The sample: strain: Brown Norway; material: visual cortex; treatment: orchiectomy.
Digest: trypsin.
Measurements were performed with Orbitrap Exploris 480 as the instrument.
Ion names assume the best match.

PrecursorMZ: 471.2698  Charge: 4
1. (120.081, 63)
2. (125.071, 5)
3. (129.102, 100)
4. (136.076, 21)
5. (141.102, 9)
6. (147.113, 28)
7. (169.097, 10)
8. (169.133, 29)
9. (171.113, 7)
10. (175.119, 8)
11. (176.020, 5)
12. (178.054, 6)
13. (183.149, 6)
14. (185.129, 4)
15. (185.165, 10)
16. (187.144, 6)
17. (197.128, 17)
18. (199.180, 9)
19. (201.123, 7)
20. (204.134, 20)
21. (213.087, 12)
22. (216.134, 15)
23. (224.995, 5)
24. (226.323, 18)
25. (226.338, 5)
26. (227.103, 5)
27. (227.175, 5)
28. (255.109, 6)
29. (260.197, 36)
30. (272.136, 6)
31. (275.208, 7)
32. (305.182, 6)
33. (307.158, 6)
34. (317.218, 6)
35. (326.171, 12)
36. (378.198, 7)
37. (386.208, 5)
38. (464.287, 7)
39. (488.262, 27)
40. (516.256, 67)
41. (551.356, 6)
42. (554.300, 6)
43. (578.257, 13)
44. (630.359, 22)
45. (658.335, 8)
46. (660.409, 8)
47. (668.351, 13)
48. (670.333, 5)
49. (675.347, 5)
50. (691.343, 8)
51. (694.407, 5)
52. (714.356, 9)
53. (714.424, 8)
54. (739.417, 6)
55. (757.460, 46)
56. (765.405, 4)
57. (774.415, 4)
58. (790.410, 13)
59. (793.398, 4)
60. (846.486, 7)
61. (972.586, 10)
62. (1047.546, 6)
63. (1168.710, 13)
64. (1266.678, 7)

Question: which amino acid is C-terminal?
Lysine, symbol K.

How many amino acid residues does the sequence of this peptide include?
17 amino acid residues.

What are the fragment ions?
147.113 y1
204.134 y2
317.218 y3
464.287 y4
660.409 y6
757.460 y7
972.586 y9
1168.710 y11
272.136 b2
516.256 b4
307.158 b5 2+
714.356 b6
129.102 y1-H2O
255.109 b2-NH3
793.398 b7-H2O
554.300 b10-H2O 2+
774.415 b14-H2O 2+
488.262 a4
120.081 imm. F

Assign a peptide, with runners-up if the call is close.
DRPFPTPVSKPPVFLGK
Est. probability: 0.99